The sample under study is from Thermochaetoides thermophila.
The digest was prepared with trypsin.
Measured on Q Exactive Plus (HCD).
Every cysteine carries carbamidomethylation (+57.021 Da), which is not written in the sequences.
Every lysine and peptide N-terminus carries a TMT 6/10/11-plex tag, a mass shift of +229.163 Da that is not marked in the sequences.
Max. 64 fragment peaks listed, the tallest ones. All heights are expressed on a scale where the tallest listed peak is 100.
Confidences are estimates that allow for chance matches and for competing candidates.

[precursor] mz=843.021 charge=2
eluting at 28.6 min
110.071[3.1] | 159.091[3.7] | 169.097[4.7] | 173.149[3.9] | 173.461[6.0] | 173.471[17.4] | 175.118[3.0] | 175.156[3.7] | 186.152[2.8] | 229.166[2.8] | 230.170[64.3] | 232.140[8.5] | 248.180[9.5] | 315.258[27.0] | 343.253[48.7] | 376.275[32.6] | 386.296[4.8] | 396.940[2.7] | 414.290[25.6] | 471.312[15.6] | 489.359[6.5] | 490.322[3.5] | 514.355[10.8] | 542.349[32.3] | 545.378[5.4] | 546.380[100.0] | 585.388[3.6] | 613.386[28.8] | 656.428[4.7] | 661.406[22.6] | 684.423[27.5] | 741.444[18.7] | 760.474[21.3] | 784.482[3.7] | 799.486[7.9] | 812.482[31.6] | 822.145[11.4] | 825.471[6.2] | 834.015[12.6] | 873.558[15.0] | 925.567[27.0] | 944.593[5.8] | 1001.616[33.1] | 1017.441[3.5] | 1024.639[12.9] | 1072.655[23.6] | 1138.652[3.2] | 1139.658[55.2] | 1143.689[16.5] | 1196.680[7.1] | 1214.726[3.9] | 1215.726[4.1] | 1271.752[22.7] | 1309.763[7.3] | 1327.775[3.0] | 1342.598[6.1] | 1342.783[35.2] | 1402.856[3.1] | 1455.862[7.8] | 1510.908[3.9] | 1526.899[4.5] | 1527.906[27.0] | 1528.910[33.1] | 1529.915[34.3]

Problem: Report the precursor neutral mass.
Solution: That works out to 1684.027 Da: (m/z − 1.00728) × 2.

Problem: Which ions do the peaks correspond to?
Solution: 376.275 (y1 +K) | 489.359 (y2 +L) | 546.380 (y3 +G) | 661.406 (y4 +D) | 760.474 (y5 +V) | 873.558 (y6 +I) | 944.593 (y7 +A) | 1001.616 (y8 +G) | 1072.655 (y9 +A) | 1143.689 (y10 +A) | 1214.726 (y11 +A) | 1271.752 (y12 +G) | 1342.783 (y13 +A) | 343.253 (b1 +I) | 414.290 (b2 +A) | 471.312 (b3 +G) | 542.349 (b4 +A) | 613.386 (b5 +A) | 684.423 (b6 +A) | 741.444 (b7 +G) | 812.482 (b8 +A) | 925.567 (b9 +I) | 1024.639 (b10 +V) | 1139.658 (b11 +D) | 1196.680 (b12 +G) | 1309.763 (b13 +L) | 315.258 (a1) | 386.296 (a2) | 514.355 (a4) | 585.388 (a5) | 656.428 (a6) | 784.482 (a8) | 834.015 (precursor-18(2+)) | 230.170 (cleaved tag) | 1215.726 (y11 isotope)

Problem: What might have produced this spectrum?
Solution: IAGAAAGAIVDGLK [0.99]

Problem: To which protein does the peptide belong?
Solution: Uncharacterized protein (CTHT_0060540, G0SF23, Chaetomium thermophilum), residues 601 to 614.

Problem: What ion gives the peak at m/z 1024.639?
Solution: m/z 1024.639 is b10: the first 10 residues (IAGAAAGAIV), charge 1+.

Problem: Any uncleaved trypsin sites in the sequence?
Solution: No missed sites.